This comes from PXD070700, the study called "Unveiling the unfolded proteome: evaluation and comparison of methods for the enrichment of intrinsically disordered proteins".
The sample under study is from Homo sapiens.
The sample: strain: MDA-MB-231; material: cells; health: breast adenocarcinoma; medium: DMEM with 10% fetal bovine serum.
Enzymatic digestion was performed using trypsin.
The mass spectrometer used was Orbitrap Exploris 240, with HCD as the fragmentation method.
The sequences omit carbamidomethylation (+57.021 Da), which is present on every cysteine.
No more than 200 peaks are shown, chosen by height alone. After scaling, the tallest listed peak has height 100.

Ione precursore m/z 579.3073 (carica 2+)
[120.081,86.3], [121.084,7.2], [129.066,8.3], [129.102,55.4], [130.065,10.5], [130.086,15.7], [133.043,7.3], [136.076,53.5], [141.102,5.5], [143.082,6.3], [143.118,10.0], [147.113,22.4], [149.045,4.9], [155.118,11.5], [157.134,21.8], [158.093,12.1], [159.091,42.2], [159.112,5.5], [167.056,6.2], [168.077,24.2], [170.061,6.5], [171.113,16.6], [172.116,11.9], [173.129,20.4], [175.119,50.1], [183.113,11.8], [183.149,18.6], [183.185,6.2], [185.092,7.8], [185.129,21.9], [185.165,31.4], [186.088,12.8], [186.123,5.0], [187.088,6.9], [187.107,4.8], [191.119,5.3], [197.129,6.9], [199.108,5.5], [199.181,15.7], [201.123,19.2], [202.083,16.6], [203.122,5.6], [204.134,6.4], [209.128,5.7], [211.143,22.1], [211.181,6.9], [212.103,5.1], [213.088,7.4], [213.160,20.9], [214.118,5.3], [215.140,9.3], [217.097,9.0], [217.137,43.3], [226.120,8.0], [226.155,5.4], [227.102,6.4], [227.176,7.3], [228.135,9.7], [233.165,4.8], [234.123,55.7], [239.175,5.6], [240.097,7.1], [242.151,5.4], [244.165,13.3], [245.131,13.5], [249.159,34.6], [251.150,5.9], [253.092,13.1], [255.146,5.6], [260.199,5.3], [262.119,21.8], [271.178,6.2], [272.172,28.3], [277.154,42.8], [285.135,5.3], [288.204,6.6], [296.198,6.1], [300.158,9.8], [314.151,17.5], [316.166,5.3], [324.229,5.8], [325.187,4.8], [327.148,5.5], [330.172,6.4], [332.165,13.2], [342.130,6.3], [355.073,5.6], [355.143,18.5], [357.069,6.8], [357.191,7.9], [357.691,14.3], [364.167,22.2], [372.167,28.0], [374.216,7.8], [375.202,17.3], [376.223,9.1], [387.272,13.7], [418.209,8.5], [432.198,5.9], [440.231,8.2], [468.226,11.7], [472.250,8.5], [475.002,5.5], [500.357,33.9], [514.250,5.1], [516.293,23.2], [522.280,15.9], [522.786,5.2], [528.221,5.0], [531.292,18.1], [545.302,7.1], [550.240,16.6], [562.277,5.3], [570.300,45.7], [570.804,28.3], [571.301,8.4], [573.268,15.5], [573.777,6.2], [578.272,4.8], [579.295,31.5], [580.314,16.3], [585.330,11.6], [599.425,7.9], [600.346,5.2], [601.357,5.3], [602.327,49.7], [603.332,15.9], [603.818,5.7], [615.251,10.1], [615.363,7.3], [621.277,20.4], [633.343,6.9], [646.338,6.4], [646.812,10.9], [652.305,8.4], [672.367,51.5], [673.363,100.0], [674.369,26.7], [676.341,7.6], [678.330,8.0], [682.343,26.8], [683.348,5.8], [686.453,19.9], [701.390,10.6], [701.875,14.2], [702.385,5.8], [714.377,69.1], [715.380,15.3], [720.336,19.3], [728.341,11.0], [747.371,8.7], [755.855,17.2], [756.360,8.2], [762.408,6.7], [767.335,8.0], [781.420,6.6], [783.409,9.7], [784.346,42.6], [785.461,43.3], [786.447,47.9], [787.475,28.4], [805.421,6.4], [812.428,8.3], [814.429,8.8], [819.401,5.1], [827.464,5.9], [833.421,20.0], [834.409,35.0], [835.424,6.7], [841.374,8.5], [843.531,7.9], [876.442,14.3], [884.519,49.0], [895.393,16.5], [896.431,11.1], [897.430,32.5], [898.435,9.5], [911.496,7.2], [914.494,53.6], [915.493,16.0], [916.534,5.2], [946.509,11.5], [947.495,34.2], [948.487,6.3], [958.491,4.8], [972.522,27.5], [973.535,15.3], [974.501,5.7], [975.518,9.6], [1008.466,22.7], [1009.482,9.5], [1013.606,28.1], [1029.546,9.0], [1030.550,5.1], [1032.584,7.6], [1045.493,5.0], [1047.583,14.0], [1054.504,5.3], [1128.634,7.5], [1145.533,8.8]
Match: QGWLAALQDR, probability 99%
Modified residues: none
Elemental formula: C51H80N16O15
Matched intensity: 19%
Backbone bonds with an ion: 8 of 9
Source protein: Nurim (NRM, Q8IXM6)
Protein's organism: Homo sapiens
Neutral mass: 1156.600 Da
Peaks accounted for: y1 at 175.119 | y3 at 418.209 | y4 at 531.292 | y5 at 602.327 | y6 at 673.363 | y7 at 786.447 | y8 at 972.522 | y9 at 1029.546 | b2 at 186.088 | b3 at 372.167 | b2-H2O at 168.077 | b3-NH3 at 355.143 | b4-NH3 at 468.226 | a2 at 158.093 | parent-H2O^2+ at 570.300 | internal GWL at 357.191 | imm. W at 159.091 | parent-H2O^2+ M+1 at 570.804 | parent-H2O^2+ M+2 at 571.301 | y5 M+1 at 603.332 | y6 M+1 at 674.369 | y9 M+1 at 1030.550
Further peaks fit a co-eluting peptide: NFLYAWCGK [z=2] - y1 at 147.113 | y2 at 204.134 | b2 at 262.119 | y3 at 364.167 | b3 at 375.202 | y5 at 621.277 | y6 at 784.346 | y7 at 897.430